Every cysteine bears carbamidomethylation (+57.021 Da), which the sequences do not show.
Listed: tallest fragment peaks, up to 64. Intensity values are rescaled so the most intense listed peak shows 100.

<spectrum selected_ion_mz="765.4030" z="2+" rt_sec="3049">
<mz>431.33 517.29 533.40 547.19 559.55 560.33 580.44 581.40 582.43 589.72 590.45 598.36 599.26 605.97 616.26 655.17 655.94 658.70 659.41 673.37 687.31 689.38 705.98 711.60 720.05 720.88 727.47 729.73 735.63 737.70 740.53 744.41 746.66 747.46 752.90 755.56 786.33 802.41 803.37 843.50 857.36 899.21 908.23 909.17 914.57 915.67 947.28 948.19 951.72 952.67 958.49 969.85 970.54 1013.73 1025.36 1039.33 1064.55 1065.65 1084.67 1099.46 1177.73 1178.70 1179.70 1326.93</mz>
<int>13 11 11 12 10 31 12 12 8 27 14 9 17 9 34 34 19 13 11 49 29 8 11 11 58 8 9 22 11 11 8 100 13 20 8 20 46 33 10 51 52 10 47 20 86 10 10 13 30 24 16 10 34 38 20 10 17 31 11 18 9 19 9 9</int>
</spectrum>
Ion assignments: nothing assigned
Best match: no reliable match
Observed mass: 1528.791 Da

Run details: The sample is from Bacillus subtilis subsp. subtilis str. 168. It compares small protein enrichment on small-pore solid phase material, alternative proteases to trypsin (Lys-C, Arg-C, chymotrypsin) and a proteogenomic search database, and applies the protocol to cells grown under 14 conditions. For digestion, trypsin was used. Fragmented by CID. Fragments were measured at unit resolution, so match them within 0.5 m/z.